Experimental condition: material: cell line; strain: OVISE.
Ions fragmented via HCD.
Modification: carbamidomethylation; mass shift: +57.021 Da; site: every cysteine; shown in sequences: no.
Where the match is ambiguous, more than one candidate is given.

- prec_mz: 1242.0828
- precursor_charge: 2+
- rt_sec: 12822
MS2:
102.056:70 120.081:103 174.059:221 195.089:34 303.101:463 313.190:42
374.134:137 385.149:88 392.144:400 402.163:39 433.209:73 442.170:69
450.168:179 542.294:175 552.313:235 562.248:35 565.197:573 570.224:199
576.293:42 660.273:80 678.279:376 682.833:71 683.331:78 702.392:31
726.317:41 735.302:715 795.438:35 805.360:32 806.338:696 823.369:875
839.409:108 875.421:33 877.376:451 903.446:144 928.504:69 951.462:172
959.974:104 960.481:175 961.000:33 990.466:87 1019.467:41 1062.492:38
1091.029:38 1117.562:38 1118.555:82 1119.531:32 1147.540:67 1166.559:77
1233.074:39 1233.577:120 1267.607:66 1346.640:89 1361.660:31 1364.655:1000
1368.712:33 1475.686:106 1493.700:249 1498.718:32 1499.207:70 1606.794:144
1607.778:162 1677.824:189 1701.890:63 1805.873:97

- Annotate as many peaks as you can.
  385.149	y4
442.170	y5 +G
570.224	y7 +GA
726.317	y9 +GV
823.369	y10 +P
951.462	y11 +K
1166.559	y13 +SQ
1267.607	y14 +T
1364.655	y15 +P
682.833	y15^2
1493.700	y16 +E
1606.794	y17 +L
1677.824	y18 +A
839.409	y18^2
1805.873	y20 +GA
903.446	y20^2
959.974	y21^2 +L
1091.029	y23^2 +FD
174.059	b1 +[Acetyl]-M
303.101	b2 +E
450.168	b3 +F
565.197	b4 +D
678.279	b5 +L
735.302	b6 +G
806.338	b7 +A
877.376	b8 +A
990.466	b9 +L
1118.555	b22^2
805.360	y10-H2O
1062.492	y12-NH3
1346.640	y15-H2O
1475.686	y16-H2O
660.273	b5-H2O
1233.074	p-H2O^2
1233.577	p-NH3^2
195.089	GH internal
313.190	LGAA internal
374.134	EFD-H2O internal
392.144	EFD internal
433.209	FDLG internal
542.294	PTSQK internal
102.056	imm E
120.081	imm F
683.331	y15^2 iso1
960.481	y21^2 iso1

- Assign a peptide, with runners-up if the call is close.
  [Acetyl]-MEFDLGAALEPTSQKPGVGAGHGGD [high, 99%]

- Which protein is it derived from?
  Immortalization up-regulated protein (IMUP, Q9GZP8), residues 1 to 25.

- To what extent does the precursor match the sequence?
  From the calculated m/z, 1242.0790, an error of +3.1 ppm follows.

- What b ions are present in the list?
  b1, b2, b3, b4, b5, b6, b7, b8, b9 and b22.